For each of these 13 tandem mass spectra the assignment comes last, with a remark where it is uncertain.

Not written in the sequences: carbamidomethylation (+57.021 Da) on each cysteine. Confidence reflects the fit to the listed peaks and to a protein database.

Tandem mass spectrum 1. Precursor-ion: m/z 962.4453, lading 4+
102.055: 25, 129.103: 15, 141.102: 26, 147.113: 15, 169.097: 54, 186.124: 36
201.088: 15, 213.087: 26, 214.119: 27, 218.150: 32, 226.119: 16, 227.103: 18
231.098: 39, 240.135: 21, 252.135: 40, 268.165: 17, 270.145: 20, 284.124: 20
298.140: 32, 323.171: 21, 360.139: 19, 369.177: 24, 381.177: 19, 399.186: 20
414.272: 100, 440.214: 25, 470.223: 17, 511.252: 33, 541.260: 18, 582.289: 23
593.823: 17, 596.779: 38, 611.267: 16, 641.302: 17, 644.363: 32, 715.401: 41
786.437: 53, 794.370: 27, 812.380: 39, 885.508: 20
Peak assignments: no assignments
Best match: unknown
Observed mass: 3845.752 Da

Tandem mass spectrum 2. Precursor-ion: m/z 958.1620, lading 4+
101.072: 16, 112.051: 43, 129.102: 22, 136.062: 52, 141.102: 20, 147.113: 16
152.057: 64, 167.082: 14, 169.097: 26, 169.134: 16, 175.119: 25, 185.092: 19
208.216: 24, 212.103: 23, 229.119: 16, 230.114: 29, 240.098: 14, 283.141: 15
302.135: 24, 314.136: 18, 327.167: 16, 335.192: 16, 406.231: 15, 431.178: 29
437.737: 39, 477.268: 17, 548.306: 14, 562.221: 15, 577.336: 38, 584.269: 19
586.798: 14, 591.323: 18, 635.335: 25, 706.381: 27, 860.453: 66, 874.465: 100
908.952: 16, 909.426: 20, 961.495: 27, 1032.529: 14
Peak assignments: no assignments
Best match: none found
Observed mass: 3828.619 Da

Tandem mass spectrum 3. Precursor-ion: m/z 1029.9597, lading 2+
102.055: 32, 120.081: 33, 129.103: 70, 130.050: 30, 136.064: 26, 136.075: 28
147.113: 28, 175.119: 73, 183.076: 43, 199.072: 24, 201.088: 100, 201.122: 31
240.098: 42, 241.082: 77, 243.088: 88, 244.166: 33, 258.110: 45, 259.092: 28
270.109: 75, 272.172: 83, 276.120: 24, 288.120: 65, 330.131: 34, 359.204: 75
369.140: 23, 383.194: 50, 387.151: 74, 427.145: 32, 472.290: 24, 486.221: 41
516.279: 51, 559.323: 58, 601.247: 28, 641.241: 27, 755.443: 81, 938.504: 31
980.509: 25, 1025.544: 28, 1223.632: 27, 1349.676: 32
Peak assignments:
175.119,y1 +R
272.172,y2 +P
359.204,y3 +S
472.290,y4 +L
559.323,y5 +S
755.443,y7 +PV
201.088,b2 +AE
288.120,b3 +S
938.504,y10-H3PO4
1025.544,y11-H3PO4
1223.632,y13-H3PO4
183.076,b2-H2O
270.109,b3-H2O
383.194,b4-H2O
201.122,internal SL
102.055,imm(E)
Best match: AESLLGS(+79.97)PTSGGS(+79.97)PVSLSPR
Probability correct: 90%
Modified residues: phosphorylation on S7 and phosphorylation on S13 | Theoretical neutral mass: 2057.9072 Da | Error: -1.1 ppm | Observed mass: 2057.905 Da

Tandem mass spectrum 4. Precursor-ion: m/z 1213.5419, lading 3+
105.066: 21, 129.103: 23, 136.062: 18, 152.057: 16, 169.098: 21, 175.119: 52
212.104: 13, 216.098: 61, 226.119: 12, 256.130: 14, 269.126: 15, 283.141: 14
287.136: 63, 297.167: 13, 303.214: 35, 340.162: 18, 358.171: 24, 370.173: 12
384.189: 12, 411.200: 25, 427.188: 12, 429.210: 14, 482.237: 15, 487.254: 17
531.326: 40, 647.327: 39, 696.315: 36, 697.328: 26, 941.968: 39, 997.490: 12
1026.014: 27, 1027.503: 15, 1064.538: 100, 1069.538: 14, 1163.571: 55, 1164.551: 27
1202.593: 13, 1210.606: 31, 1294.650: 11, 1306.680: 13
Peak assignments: no assignments
Best match: unassigned
Observed mass: 3637.604 Da

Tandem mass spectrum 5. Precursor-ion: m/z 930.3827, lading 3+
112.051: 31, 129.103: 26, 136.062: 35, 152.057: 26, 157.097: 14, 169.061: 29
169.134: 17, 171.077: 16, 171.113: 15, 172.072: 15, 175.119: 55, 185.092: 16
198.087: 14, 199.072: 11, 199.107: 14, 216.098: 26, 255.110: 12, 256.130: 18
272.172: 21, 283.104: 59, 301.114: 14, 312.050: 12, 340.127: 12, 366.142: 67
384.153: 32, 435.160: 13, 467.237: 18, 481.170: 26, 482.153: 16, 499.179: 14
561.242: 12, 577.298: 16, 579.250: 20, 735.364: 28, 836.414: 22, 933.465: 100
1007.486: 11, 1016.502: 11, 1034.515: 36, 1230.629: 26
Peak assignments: no assignments
Best match: no reliable match
Observed mass: 2788.126 Da

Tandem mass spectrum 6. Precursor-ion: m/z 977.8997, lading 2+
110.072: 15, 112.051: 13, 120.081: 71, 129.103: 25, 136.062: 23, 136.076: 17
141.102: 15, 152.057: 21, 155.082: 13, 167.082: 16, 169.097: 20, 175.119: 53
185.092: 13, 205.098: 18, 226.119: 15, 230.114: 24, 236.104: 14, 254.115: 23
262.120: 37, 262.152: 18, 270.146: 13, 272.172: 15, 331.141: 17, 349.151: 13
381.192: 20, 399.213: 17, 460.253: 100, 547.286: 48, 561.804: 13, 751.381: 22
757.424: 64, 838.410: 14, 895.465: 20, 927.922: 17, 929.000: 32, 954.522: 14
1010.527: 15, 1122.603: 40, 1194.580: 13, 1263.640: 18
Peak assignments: no assignments
Best match: no reliable match
Observed mass: 1953.785 Da

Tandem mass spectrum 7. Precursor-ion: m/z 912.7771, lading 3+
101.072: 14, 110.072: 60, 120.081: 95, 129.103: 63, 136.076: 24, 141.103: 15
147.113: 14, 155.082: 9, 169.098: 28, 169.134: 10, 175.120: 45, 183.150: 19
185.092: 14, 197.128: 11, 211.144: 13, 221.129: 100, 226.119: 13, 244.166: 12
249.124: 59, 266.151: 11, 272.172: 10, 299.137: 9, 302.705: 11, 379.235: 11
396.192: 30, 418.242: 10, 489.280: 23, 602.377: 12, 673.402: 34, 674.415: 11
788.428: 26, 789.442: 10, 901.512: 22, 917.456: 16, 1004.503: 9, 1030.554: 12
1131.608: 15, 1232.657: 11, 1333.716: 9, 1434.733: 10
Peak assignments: no assignments
Best match: no reliable match
Observed mass: 2735.309 Da

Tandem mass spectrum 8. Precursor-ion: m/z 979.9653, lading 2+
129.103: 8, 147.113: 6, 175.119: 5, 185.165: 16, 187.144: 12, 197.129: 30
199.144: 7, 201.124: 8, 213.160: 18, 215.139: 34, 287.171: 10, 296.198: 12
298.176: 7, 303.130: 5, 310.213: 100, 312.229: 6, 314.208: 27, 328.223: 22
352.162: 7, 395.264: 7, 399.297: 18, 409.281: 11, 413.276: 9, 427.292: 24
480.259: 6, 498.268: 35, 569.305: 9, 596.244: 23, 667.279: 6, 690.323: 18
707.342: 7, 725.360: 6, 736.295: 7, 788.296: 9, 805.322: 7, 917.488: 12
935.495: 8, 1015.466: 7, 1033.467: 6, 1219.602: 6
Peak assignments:
147.113,y1 +K
596.244,y5
667.279,y6 +A
215.139,b2 +LT
328.223,b3 +L
427.292,b4 +V
129.103,y1-H2O
201.124,y2-NH3
287.171,y3-H3PO4
498.268,y5-H3PO4
569.305,y6-H3PO4
1033.467,y10-H2O
197.129,b2-H2O
310.213,b3-H2O
409.281,b4-H2O
187.144,a2
399.297,a4
185.165,internal LV-CO
199.144,internal VV
213.160,internal LV
296.198,internal TLV-H2O
298.176,internal PLS
312.229,internal LVV
314.208,internal TLV
413.276,internal TLVV
Best match: LTLVVTNS(+79.97)PLSSAPNS(+79.97)AK
Probability correct: 45%
Runners-up: LTLVVTNSPLSS(+79.97)APNS(+79.97)AK, 25%; LTLVVTNSPLS(+79.97)SAPNS(+79.97)AK, 15%; LTLVVT(+79.97)NSPLSSAPNS(+79.97)AK, 5%
Observed mass: 1957.916 Da

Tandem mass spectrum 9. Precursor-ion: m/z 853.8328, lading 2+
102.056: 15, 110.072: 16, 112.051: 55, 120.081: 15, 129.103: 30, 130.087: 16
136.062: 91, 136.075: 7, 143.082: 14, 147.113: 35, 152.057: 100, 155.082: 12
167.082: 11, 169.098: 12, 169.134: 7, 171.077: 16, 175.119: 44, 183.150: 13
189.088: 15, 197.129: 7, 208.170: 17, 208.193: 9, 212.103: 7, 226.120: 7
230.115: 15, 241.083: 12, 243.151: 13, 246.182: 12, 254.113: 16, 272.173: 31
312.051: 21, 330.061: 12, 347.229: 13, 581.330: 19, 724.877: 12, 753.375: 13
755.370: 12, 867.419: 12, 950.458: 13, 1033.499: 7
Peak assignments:
147.113,y1 +K
246.182,y2 +V
347.229,y3 +T
581.330,y5 +SF
753.375,y7 +GD
867.419,y8 +N
189.088,b2 +TS
129.103,y1-H2O
130.087,y1-NH3
950.458,y9-H3PO4
171.077,b2-H2O
120.081,imm(F)
Best match: TSTS(+79.97)TTT(+79.97)NGDSFTVK
Probability correct: 25%
Runners-up: TST(+79.97)STTT(+79.97)NGDSFTVK, 15%; TSTST(+79.97)TT(+79.97)NGDSFTVK, 10%; TSTS(+79.97)T(+79.97)TTNGDSFTVK, 10%; another sequence or form, 40%
Observed mass: 1705.651 Da

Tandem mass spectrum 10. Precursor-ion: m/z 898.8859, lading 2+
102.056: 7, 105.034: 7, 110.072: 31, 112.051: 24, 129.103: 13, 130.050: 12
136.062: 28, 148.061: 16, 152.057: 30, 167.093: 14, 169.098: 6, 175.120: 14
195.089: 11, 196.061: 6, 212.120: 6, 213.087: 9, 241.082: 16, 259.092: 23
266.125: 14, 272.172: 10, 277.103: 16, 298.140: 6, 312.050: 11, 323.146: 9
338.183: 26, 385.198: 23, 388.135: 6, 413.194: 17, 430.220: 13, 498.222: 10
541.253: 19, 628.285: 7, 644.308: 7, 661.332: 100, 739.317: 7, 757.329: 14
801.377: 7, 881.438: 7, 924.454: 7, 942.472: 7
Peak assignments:
175.120,y1 +R
338.183,y2 +Y
661.332,y5 +PPE
413.194,b4
541.253,b5 +Q
628.285,b6 +S
757.329,b7 +E
644.308,y5-NH3
942.472,y8-H3PO4
739.317,b7-H2O
385.198,a4
167.093,internal GH-CO
195.089,internal GH
266.125,internal HQ
323.146,internal GHQ
102.056,imm(E)
110.072,imm(H)
Best match: FAGHQSEPTT(+79.97)PPEYR
Probability correct: 80%
Runners-up: FAGHQSEPT(+79.97)TPPEYR, 20%
Observed mass: 1795.757 Da

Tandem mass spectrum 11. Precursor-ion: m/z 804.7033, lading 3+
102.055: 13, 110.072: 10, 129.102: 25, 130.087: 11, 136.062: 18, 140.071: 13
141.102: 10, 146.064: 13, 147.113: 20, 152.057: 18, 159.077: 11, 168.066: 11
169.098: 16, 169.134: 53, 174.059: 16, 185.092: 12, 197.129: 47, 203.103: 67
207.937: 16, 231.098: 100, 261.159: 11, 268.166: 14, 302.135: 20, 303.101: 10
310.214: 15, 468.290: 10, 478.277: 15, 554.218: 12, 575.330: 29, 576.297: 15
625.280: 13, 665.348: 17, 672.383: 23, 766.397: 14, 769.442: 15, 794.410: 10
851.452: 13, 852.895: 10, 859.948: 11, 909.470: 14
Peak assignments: no assignments
Best match: none found
Observed mass: 2411.088 Da

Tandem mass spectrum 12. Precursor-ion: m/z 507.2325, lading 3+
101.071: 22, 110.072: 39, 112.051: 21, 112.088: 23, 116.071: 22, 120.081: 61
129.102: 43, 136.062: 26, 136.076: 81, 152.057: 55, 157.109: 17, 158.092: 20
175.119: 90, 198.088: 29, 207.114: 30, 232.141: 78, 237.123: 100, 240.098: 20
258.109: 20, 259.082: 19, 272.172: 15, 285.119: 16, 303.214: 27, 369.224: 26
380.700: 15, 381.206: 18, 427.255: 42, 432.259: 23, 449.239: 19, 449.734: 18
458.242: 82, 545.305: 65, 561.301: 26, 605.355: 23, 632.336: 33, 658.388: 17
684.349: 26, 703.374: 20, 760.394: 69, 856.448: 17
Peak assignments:
175.119,y1 +R
303.214,y2 +K
432.259,y3 +E
561.301,y4 +E
632.336,y5 +A
703.374,y6 +A
760.394,y7 +G
380.700,y7++
157.109,y1-H2O
158.092,y1-NH3
856.448,y8-NH3
237.123,a2
112.088,imm(R-NH3)
136.076,imm(Y)
Best match: TYT(+79.97)GGSIGAAEEKR
Probability correct: 45%
Runners-up: T(+79.97)YTGGSIGAAEEKR, 40%; TYTGGS(+79.97)IGAAEEKR, 10%
Observed mass: 1518.676 Da

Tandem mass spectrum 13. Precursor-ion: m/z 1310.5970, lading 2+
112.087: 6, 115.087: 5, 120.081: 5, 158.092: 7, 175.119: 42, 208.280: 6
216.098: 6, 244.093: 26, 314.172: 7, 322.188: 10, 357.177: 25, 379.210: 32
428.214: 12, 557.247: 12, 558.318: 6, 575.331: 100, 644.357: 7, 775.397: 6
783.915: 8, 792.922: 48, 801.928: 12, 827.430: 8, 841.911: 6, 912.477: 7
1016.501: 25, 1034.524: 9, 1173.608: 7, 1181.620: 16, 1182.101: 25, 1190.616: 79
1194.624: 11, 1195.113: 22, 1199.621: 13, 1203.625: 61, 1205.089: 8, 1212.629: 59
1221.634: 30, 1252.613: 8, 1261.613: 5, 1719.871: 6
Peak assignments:
175.119,y1 +R
322.188,y2 +F
379.210,y3 +G
575.331,y5 +PV
841.911,y15++
244.093,b2 +NE
357.177,b3 +L
428.214,b4 +A
158.092,y1-NH3
644.357,y6-H3PO4
775.397,y7-H3PO4
1016.501,y10-H3PO4
792.922,y15-H3PO4++
216.098,a2
1261.613,precursor-H3PO4++
314.172,internal ELA
112.087,imm(R-NH3)
120.081,imm(F)
Best match: NELAELTS(+79.97)PTLTRPGSMS(+79.97)PVGFR
Probability correct: 90%
Modified residues: phosphorylation on S8 and phosphorylation on S18 | Theoretical neutral mass: 2619.1805 Da | Error: -0.4 ppm | Observed mass: 2619.179 Da

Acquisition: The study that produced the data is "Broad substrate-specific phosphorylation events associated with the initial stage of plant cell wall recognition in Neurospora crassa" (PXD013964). Derived from Neurospora crassa. Measurements were performed with Q Exactive as the instrument.